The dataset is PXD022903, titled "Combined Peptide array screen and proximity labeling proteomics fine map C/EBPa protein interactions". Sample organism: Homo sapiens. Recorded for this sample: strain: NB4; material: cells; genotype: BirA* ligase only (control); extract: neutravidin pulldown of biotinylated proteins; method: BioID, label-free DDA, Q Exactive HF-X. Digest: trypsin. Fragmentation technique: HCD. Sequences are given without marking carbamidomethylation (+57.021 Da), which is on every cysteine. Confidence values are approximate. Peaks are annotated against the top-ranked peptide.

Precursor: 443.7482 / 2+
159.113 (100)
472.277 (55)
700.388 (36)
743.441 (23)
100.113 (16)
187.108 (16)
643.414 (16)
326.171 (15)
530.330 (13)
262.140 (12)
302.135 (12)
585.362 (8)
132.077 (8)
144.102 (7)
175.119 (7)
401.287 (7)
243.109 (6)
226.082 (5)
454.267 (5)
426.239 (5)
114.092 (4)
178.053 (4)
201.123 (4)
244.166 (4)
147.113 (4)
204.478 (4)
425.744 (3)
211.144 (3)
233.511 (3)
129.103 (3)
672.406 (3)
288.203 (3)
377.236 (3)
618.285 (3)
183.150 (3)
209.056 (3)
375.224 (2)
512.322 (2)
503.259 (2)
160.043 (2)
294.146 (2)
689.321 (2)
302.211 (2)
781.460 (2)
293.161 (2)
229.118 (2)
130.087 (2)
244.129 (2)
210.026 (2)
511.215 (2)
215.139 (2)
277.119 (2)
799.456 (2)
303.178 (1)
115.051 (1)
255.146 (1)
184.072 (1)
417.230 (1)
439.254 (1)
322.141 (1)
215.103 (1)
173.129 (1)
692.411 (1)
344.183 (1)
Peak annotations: 159.113 = a2+, 472.277 = y4+, 700.388 = y6+, 187.108 = b2+, 326.171 = int(DIP), 262.140 = y2+, 302.135 = b3+, 585.362 = y5+, 454.267 = y4-H2O+, 201.123 = int(DI-CO), 147.113 = y1+, 211.144 = int(IP), 129.103 = y1-H2O+, 183.150 = int(IP-CO), 375.224 = y3+, 229.118 = int(DI), 130.087 = y1-NH3+, 244.129 = y2-H2O+, 799.456 = y7+, 439.254 = int(DIPL), 215.103 = int(VD)
Rank 1: SVDIPLDK
P(correct): 0.99
Modified residues: none | Calculated monoisotopic mass: 885.4807 Da | Share of listed intensity explained: 61% | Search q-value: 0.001 | Protein's organism: Homo sapiens | Precursor neutral mass: 885.482 Da | Cleavage: one end was not made by the enzyme